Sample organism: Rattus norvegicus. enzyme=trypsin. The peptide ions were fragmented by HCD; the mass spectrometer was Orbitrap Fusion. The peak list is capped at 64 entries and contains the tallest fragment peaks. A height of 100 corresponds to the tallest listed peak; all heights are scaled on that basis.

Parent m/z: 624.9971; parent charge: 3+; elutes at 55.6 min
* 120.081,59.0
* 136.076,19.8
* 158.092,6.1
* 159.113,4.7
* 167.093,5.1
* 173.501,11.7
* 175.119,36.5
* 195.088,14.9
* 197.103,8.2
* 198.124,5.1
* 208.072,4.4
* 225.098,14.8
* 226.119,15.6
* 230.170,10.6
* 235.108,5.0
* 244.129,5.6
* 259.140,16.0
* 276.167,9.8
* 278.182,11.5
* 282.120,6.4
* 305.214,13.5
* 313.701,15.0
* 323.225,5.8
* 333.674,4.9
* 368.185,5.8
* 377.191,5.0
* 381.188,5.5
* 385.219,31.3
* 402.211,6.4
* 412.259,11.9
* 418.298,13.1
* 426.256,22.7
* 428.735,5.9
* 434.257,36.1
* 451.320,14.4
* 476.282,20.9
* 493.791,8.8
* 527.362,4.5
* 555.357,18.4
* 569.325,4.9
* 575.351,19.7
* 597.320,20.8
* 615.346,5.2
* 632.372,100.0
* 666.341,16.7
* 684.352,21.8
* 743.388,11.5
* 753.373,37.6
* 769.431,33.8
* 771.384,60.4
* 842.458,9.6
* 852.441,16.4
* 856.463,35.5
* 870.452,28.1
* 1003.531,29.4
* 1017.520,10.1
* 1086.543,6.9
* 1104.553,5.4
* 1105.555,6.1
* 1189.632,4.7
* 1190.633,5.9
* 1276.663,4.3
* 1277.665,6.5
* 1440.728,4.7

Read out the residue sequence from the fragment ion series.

Given a precursor m/z of 624.9971 and a charge of 3+, the neutral mass equals 1871.969 Da.

y series | from C-terminus | start H2O + H+ (19.018):
y1 175.119: +156.101 = R
y2 276.167: +101.048 = T
y4 476.282: +200.115 = a gap (could be L/I + S, or T + V, in either order)
y5 575.351: +99.069 = V
y6 632.372: +57.021 = G
y7 769.431: +137.059 = H
y8 856.463: +87.032 = S
y9 1003.531: +147.068 = F
y11 1189.632: +186.101 = a gap (could be S + V, in either order)
y12 1276.663: +87.031 = S
Subtracting the last y ion from MH+: 596.31 = a gap (could be E + Y, after taking off the terminal +304.21, in either order)

b ladder as read from the N-terminus, with a proton (1.007) as the base:
b1 434.257: +433.250 = E with the terminal +304.21
b2 597.320: +163.063 = Y
b3 684.352: +87.032 = S
b4 771.384: +87.032 = S
b5 870.452: +99.068 = V
b6 1017.520: +147.068 = F
b7 1104.553: +87.033 = S

Combined: [TMTpro]-EYSSVFSHGV[200.115 Da]TR. These steps give only the mass of each gap.

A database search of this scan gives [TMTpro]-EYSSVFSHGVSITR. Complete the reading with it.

- SI: calculated 200.116, observed 200.115
Its calculated mass is 1871.970 Da, and the precursor gives 1871.969.

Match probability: 99%
Fragment matches: 175.119 is y1; 276.167 is y2; 476.282 is y4; 575.351 is y5; 632.372 is y6; 769.431 is y7; 385.219 is y7++; 856.463 is y8; 428.735 is y8++; 1003.531 is y9; 1189.632 is y11; 1276.663 is y12; 434.257 is b1; 597.320 is b2; 684.352 is b3; 771.384 is b4; 870.452 is b5; 1017.520 is b6; 1104.553 is b7; 158.092 is y1-NH3; 259.140 is y2-NH3; 615.346 is y6-NH3; 666.341 is b3-H2O; 753.373 is b4-H2O; 852.441 is b5-H2O; 1086.543 is b7-H2O; 569.325 is a2; 743.388 is a4; 842.458 is a5; 167.093 is int HG-CO; 195.088 is int HG; 197.103 is int SH-CO; 225.098 is int SH; 226.119 is int GVS-H2O; 235.108 is int FS; 244.129 is int GVS; 282.120 is int SHG; 381.188 is int SHGV; 120.081 is imm(F); 136.076 is imm(Y); 305.214 is whole tag; 1105.555 is b7 iso1; 1190.633 is y11 iso1; 1277.665 is y12 iso1